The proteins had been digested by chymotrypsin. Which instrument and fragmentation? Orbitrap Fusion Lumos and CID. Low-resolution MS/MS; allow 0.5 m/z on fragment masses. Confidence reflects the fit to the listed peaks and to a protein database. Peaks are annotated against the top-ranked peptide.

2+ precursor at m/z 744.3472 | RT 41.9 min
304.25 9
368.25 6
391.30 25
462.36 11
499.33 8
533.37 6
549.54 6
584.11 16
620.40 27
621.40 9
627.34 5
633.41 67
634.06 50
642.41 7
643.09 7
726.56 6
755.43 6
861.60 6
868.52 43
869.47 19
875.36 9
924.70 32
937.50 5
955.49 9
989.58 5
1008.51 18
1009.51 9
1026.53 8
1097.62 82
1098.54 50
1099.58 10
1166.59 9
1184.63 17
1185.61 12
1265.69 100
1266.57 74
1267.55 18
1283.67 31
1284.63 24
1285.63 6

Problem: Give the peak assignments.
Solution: 304.25 y2+ +VW | 391.30 y3+ +S | 462.36 y4+ +A | 533.37 y5+ +A | 620.40 y6+ +S | 861.60 y8+ +QI | 989.58 y9+ +Q | 368.25 b3+ +[Gln->pyro-Glu]-QQQ | 499.33 b4+ +M | 627.34 b5+ +Q | 755.43 b6+ +Q | 868.52 b7+ +I | 955.49 b8+ +S | 1026.53 b9+ +A | 1097.62 b10+ +A | 1184.63 b11+ +S | 1283.67 b12+ +V | 937.50 b8-H2O+ | 1008.51 b9-H2O+ | 1166.59 b11-H2O+ | 1265.69 b12-H2O+ | 621.40 y6+ 13C | 869.47 b7+ 13C | 1098.54 b10+ 13C | 1185.61 b11+ 13C | 1266.57 b12-H2O+ 13C | 1284.63 b12+ 13C

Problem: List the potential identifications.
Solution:
- [Gln->pyro-Glu]-QQQMQQISAASVW (near certain, 99%)

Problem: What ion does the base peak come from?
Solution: m/z 1265.69 is identified as b12-H2O+, representing the first 12 residues (QQQMQQISAASV), charge 1+ after loss of water.

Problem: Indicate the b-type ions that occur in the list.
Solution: b3, b4, b5, b6, b7, b8, b9, b10, b11 and b12.

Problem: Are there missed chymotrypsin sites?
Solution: None present.